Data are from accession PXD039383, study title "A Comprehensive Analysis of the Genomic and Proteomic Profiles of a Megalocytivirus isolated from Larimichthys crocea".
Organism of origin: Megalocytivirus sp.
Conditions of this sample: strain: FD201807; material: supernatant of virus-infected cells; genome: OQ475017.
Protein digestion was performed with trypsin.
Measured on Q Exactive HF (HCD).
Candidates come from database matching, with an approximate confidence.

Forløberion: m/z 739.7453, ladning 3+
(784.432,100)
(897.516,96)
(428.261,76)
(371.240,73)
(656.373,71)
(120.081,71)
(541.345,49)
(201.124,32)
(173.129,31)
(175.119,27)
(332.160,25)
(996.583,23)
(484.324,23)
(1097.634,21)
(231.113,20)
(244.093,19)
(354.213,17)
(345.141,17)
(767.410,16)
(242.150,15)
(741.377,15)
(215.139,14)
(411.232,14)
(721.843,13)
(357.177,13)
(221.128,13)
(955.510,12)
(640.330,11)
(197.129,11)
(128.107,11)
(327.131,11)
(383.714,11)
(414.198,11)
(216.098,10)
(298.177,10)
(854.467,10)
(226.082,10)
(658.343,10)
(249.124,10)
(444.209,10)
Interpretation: VTNETLTLTFTVLQD(+57.02)IPVR - medium, 70%; else something unlisted - very low, 30%
Assigned peaks:
* 120.081 = immonium F
* 173.129 = a2
* 175.119 = y1
* 197.129 = int PV
* 201.124 = b2
* 215.139 = int TL
* 216.098 = int TN
* 221.128 = int TF-CO
* 226.082 = int NE-H2O
* 231.113 = int TF-H2O
* 242.150 = int LQ
* 244.093 = int NE
* 249.124 = int TF
* 327.131 = int TNE-H2O
* 345.141 = int TNE
* 354.213 = y3-NH3
* 371.240 = y3
* 383.714 = y6-H2O²⁺
* 414.198 = int LQD(+57.02)
* 444.209 = b4
* 484.324 = y4
* 640.330 = b6-H2O
* 656.373 = y5
* 658.343 = b6
* 741.377 = b7-H2O
* 767.410 = y6-NH3
* 784.432 = y6
* 854.467 = b8-H2O
* 897.516 = y7
* 955.510 = b9-H2O
* 996.583 = y8
* 1097.634 = y9